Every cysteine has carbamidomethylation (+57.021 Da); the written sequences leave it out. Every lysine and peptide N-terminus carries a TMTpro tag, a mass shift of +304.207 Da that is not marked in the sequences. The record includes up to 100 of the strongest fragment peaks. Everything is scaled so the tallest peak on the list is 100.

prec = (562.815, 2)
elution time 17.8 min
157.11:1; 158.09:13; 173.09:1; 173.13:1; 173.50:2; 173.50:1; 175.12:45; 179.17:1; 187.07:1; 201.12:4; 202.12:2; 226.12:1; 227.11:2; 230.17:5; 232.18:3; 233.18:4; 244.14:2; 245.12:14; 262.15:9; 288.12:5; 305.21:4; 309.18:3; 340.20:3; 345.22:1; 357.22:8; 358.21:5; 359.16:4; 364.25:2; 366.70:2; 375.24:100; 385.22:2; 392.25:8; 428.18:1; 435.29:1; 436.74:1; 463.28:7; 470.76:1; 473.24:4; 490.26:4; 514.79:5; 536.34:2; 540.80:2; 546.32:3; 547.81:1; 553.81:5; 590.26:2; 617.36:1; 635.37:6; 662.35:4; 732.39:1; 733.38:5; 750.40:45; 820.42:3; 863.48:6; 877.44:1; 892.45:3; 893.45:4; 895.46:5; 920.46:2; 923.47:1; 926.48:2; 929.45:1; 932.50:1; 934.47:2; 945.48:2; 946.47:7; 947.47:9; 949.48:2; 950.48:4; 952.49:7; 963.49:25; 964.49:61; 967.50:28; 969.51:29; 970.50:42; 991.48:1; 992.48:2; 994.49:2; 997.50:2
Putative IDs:
  SATADLSR, 99%
Molecular formula: C40[13C]7H82N12[15N]2O17 | Calculated monoisotopic mass: 1123.6158 Da | Taxon: Rattus norvegicus | Precursor neutral mass: 1123.615 Da
Fragment assignments:
y1 175.12
y2 262.15
y3 375.24
y4 490.26
y6 662.35
y7 733.38
b1 392.25
b2 463.28
b4 635.37
b5 750.40
b6 863.48
y1-H2O 157.11
y1-NH3 158.09
y2-H2O 244.14
y2-NH3 245.12
y3-H2O 357.22
y3-NH3 358.21
y4-NH3 473.24
b3-H2O 546.32
b4-H2O 617.36
b5-H2O 732.39
b7-H2O 932.50
a1 364.25
a2 435.29
a3 536.34
parent-H2O^2+ 553.81
int. AT 173.09
int. LS-CO 173.13
int. AD 187.07
int. LS 201.12
int. TAD 288.12
int. ATAD 359.16
whole tag 305.21

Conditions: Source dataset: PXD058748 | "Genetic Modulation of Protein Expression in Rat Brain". The sample material stems from Rattus norvegicus. Brain proteomes of two parental rat strains and 29 HXB/BXH recombinant inbred strains were profiled by TMT-based proteomics to map genetic regulation of protein expression. Runs are fractions of pooled TMT-labelled samples, so individual strains are mixed within each run. Peptides were generated by digestion with trypsin. Fragmentation by HCD; spectra measured on Orbitrap Fusion.